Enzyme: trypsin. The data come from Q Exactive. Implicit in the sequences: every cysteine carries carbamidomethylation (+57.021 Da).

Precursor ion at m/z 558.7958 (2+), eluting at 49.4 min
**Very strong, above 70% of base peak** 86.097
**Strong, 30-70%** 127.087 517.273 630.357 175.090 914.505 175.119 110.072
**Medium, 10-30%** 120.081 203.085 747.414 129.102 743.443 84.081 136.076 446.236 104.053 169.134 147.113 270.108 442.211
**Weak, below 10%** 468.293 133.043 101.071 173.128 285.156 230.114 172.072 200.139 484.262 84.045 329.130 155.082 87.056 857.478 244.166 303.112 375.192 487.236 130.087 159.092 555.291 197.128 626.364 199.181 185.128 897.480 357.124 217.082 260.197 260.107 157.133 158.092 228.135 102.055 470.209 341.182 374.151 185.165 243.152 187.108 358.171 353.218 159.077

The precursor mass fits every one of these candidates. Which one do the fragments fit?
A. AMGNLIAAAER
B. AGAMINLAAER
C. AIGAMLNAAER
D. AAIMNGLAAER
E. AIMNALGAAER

A, AMGNLIAAAER.

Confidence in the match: 99%
Fragment matches: y1 175.119 | y4 446.236 | y5 517.273 | y6 630.357 | y7 743.443 | y8 857.478 | y9 914.505 | b2 203.085 | b3 260.107 | b4 374.151 | b5 487.236 | y1-NH3 158.092 | y3-NH3 358.171 | y9-NH3 897.480 | b4-NH3 357.124 | b5-NH3 470.209 | a2 175.090 | internal IA-CO 157.133 | internal GN 172.072 | internal IA 185.128 | internal NL-CO 200.139 | internal NL 228.135 | internal GNL 285.156 | internal MGN 303.112 | immonium E-H2O 84.045 | immonium L/I 86.097 | immonium N 87.056 | immonium E 102.055 | immonium M 104.053